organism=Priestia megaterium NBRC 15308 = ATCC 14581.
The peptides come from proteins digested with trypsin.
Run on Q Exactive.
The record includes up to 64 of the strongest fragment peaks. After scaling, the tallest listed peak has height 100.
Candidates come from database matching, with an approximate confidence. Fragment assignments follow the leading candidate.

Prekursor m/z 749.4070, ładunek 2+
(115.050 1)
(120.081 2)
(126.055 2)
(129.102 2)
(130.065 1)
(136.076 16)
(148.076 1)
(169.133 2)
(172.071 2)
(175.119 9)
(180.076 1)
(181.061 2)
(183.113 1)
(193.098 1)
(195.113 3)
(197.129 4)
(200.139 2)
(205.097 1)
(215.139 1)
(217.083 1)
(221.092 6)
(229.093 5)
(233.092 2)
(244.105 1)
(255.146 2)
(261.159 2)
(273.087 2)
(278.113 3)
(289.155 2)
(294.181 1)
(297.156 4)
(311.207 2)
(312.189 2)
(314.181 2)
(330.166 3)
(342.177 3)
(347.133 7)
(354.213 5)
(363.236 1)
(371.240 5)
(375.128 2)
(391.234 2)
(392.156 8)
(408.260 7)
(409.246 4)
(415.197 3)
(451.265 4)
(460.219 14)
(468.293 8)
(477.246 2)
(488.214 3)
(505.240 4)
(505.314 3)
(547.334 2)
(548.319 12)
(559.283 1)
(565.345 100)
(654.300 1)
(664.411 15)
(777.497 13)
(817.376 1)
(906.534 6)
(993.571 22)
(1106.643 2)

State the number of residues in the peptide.
14 residues long.

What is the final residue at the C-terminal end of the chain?
Arginine (R)

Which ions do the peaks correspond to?
y1+ +R at 175.119 | y3+ +PV at 371.240 | y4+ +P at 468.293 | y5+ +P at 565.345 | y6+ +V at 664.411 | y7+ +L at 777.497 | y8+ +E at 906.534 | y9+ +S at 993.571 | b2+ +YG at 221.092 | b3+ +G at 278.113 | b4+ +N at 392.156 | b5+ +I at 505.240 | y3-NH3+ at 354.213 | y4-NH3+ at 451.265 | y5-NH3+ at 548.319 | b4-NH3+ at 375.128 | b5-NH3+ at 488.214 | b8-NH3+ at 817.376 | a2+ at 193.098 | a5+ at 477.246 | internal GG at 115.050 | internal VP-CO at 169.133 | internal GN at 172.071 | internal PP at 195.113 | internal VP at 197.129 | internal SE at 217.083 | internal GGN at 229.093 | internal VPP at 294.181 | internal ISE at 330.166 | internal GGNI at 342.177 | internal VPPP at 391.234 | imm(Y) at 136.076

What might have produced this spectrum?
YGGNISELVPPPVR
Conf.: almost certain, 99%

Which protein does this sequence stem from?
Phosphopantetheine adenylyltransferase (coaD, A0A0B6A5E7), residues 138 to 151.

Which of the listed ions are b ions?
b2, b3, b4 and b5.

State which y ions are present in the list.
y1, y3, y4, y5, y6, y7, y8 and y9.